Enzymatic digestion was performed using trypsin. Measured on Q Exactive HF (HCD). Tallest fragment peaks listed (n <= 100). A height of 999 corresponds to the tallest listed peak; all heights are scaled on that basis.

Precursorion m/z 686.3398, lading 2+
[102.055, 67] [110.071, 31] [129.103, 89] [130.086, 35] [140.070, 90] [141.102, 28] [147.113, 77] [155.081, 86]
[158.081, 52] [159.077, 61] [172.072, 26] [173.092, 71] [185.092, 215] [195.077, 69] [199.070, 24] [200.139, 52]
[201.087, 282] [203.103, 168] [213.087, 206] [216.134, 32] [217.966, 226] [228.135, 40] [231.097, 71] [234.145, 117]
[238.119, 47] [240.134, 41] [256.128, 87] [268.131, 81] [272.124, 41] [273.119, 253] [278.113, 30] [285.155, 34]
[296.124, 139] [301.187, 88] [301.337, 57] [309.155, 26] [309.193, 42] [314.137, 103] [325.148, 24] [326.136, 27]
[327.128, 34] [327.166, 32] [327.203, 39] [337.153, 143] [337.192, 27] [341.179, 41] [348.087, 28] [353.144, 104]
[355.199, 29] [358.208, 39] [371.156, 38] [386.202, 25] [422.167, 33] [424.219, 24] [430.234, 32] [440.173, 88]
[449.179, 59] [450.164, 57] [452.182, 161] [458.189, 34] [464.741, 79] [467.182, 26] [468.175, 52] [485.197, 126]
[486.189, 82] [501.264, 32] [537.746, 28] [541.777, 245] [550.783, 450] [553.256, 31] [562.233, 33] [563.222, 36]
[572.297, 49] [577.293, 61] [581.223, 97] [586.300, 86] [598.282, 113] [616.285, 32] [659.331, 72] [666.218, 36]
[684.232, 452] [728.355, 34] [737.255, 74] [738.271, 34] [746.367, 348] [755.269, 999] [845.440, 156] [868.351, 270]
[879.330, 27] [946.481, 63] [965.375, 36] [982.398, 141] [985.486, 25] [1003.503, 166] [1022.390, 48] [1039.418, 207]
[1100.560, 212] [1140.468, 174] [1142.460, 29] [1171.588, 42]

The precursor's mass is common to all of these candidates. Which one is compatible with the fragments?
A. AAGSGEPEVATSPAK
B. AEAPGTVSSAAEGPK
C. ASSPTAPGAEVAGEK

AEAPGTVSSAAEGPK, choice B. Matched ions (b and y): 2 for A, 16 for B and 3 for C.

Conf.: 99%
Peak assignments: 102.055 -> imm(E); 129.103 -> y1-H2O; 130.086 -> y1-NH3; 147.113 -> y1; 173.092 -> a2; 201.087 -> b2; 238.119 -> int PGT-H2O; 256.128 -> int PGT; 272.124 -> b3; 301.187 -> y3; 327.166 -> int APGT; 355.199 -> int PGTV; 430.234 -> y4; 464.741 -> y10-H2O²⁺; 501.264 -> y5; 541.777 -> y12-H2O²⁺; 550.783 -> y12²⁺; 572.297 -> y6; 577.293 -> y13-H2O²⁺; 586.300 -> y13²⁺; 659.331 -> y7; 728.355 -> y8-H2O; 746.367 -> y8; 845.440 -> y9; 946.481 -> y10; 985.486 -> y11-H2O; 1003.503 -> y11; 1100.560 -> y12; 1171.588 -> y13
Probable second peptide in the scan: ETTGNIACEDCSK, charge 2, m/z 685.78; its peaks: 231.097 -> b2; 234.145 -> y2; 337.153 -> y3; 452.182 -> y4; 581.223 -> y5; 684.232 -> y6; 755.269 -> y7; 868.351 -> y8; 982.398 -> y9; 1039.418 -> y10; 1140.468 -> y11